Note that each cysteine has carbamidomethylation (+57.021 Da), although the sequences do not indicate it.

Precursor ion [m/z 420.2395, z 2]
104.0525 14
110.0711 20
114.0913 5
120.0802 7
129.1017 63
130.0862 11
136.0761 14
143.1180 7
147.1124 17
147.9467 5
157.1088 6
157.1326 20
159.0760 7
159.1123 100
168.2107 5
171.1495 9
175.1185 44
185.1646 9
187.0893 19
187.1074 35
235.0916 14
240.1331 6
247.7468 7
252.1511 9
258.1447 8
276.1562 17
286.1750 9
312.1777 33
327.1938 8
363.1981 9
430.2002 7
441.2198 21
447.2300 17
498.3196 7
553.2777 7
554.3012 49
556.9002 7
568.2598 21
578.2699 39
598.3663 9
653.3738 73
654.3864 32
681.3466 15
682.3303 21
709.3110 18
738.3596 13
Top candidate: VSVELHR
Est. probability: 80%
Also possible: other, probability 20%
Measured neutral mass: 838.464 Da
Fragment annotation: 159.1123: a2, 653.3738: y5, 554.3012: y4, 175.1185: y1, 187.1074: b2, 312.1777: y2, 110.0711: imm. H, 286.1750: b3, 327.1938: y5 2+, 157.1088: y1-H2O

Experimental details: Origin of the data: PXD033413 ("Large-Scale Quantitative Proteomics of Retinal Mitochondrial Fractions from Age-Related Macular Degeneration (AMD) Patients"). Sample species: Homo sapiens. Conditions of this sample: material: retinal pigment epithelium, organelle-enriched fraction; clinical group: no AMD (Minnesota Grading System stage 1). The enzyme used for digestion was trypsin. Instrument of acquisition: Orbitrap Fusion Lumos.